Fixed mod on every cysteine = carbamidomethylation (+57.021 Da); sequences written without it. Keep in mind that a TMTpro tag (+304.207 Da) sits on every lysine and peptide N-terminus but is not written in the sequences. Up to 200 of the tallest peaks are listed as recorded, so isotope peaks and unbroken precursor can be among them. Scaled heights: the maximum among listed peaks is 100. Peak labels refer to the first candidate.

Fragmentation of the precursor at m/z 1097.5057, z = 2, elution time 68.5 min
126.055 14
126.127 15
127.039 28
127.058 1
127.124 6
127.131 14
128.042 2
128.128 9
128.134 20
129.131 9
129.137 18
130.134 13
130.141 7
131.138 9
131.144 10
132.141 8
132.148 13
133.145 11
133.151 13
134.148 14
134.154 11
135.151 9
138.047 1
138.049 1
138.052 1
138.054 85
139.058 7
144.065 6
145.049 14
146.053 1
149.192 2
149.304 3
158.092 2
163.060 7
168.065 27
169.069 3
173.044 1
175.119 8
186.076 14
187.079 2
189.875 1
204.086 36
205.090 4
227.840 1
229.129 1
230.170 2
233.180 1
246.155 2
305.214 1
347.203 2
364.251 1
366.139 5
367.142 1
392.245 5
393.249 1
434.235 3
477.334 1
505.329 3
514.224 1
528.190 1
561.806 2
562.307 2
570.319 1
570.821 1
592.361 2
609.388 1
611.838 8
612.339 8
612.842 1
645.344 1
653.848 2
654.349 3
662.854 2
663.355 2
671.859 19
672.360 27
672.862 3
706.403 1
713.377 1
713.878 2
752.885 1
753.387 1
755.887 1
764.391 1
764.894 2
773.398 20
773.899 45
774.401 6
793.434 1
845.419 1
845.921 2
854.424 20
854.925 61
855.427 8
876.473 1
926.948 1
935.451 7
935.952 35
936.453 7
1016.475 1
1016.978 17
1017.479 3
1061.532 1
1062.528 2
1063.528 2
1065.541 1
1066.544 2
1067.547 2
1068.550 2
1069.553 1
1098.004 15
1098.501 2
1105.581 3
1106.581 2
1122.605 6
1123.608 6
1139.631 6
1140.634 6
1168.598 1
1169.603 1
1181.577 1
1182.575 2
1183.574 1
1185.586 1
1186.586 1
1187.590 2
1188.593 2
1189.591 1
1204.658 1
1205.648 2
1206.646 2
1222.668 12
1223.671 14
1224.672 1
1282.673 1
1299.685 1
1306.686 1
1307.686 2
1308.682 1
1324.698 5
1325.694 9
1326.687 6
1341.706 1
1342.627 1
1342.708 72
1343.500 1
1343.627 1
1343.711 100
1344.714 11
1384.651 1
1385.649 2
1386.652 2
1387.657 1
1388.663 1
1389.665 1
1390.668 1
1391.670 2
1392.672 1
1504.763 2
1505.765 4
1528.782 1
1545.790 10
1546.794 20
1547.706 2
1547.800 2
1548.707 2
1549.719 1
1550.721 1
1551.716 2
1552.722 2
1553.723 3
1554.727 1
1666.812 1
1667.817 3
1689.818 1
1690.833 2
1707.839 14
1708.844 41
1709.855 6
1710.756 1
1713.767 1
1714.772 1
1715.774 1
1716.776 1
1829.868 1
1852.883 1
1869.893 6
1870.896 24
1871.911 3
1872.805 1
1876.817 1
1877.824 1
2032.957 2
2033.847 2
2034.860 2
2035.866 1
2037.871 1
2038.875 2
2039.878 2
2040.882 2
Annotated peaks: 126.13 (tag reporter), 127.12 (tag reporter), 127.13 (tag reporter), 128.13 (tag reporter), 128.13 (tag reporter), 129.13 (tag reporter), 129.14 (tag reporter), 130.13 (tag reporter), 130.14 (tag reporter), 131.14 (tag reporter), 131.14 (tag reporter), 132.14 (tag reporter), 132.15 (tag reporter), 133.15 (tag reporter), 133.15 (tag reporter), 134.15 (tag reporter), 134.15 (tag reporter), 135.15 (tag reporter), 138.05 (ox HexNAc fragment), 139.06 (ox HexNAc fragment M+1), 144.07 (ox HexNAc fragment), 158.09 (y1-NH3), 168.07 (ox HexNAc-2H2O), 169.07 (ox HexNAc-2H2O M+1), 175.12 (y1), 186.08 (ox HexNAc-H2O), 187.08 (ox HexNAc-H2O M+1), 204.09 (ox HexNAc), 205.09 (ox HexNAc M+1), 229.13 (y2-NH3), 246.16 (y2), 305.21 (whole tag), 347.20 (y3), 366.14 (ox HexHexNAc), 367.14 (ox HexHexNAc M+1), 392.25 (b1), 393.25 (b1 M+1), 434.24 (y4), 505.33 (b2), 570.32 (Y0²⁺), 570.82 (Y0²⁺ M+1), 592.36 (b3), 671.86 (Y1²⁺), 672.36 (Y1²⁺ M+1), 672.86 (Y1²⁺ M+2), 706.40 (b4), 773.40 (Y2²⁺), 854.42 (Y3²⁺), 935.45 (Y4²⁺), 1016.48 (Y5²⁺), 1139.63 (Y0), 1140.63 (Y0 M+1), 1342.71 (Y1), 1343.71 (Y1 M+1), 1344.71 (Y1 M+2), 1545.79 (Y2), 1707.84 (Y3), 1869.89 (Y4)
Sequences that fit:
1. SLSN[+1054.3700]STAR | 0.90
Formula: C80[13C]7H149N15[15N]2O47
Error: +0.1 ppm
Explained intensity: 56%
Bonds covered: 7 of 7
Protein: Serpin H1 (SERPINH1, P50454)
Residues: 117-124
Taxon: Homo sapiens

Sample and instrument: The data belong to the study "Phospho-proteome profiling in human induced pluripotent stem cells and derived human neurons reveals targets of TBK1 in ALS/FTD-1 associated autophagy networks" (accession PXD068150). Organism: Homo sapiens. The sample: method: TMTpro 18-plex, Orbitrap HCD MS2. Enzyme: trypsin. The technique used to fragment the peptides was HCD.